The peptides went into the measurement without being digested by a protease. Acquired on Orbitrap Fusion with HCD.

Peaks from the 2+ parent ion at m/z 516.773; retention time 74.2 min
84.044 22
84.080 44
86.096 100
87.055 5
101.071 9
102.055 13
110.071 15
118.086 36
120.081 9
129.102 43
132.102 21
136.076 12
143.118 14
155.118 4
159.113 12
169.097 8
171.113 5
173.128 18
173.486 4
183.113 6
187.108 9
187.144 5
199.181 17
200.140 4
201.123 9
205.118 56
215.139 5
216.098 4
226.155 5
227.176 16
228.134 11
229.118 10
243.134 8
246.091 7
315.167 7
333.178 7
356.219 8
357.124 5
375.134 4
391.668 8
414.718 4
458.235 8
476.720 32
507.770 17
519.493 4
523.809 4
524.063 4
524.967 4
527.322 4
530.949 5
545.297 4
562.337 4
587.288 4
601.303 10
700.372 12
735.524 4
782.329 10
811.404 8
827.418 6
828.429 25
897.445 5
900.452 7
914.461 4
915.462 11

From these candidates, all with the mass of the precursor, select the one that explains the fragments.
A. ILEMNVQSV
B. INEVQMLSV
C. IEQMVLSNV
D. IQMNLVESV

Choice A, ILEMNVQSV.

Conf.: 99%
Assigned peaks:
ion	m/z
y1	118.09
y2	205.12
y3	333.18
b2	227.18
b3	356.22
b5	601.30
b6	700.37
b7	828.43
b8	915.46
y2-H2O	187.11
y3-H2O	315.17
b7-NH3	811.40
b8-H2O	897.45
a2	199.18
precursor-H2O 2+	507.77
int(VQ-CO)	200.14
int(LE-CO)	215.14
int(QS)	216.10
int(VQ)	228.13
int(LE)	243.13
int(MN)	246.09
int(EMN-H2O)	357.12
int(EMN)	375.13
immonium E-H2O	84.04
immonium L/I	86.10
immonium N	87.06
immonium Q	101.07
immonium E	102.06